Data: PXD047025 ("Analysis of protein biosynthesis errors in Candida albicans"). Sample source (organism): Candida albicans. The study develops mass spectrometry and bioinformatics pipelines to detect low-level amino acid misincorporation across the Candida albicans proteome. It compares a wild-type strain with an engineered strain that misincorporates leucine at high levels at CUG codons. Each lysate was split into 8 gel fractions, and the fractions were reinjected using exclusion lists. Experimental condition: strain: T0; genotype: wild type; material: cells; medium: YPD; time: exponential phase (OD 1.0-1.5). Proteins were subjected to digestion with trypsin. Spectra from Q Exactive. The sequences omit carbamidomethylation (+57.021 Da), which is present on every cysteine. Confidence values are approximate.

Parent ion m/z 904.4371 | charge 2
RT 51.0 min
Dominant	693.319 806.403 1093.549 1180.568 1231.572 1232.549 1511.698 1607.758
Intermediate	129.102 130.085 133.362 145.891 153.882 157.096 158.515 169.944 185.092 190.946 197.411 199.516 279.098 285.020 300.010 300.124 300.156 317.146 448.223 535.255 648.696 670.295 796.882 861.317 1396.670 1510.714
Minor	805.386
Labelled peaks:
  1607.76 y15
  1180.57 y11
  806.40 y7
  693.32 y6
  1093.55 y10
  1510.71 y14
  535.26 y4
  448.22 y3
  185.09 int(SP)
  157.10 int(SP-CO)
  129.10 y1-H2O
  130.09 y1-NH3
Putative IDs:
  ISPSDQSSTVISASWDK	0.99
Mass error: -2.2 ppm
Share of listed intensity explained: 56%
Bonds covered: 8 of 16
Organism: Candida albicans
Stretches of unproven order: I1-S2, S4-Q6, S8-V10, S12-A13, W15-K17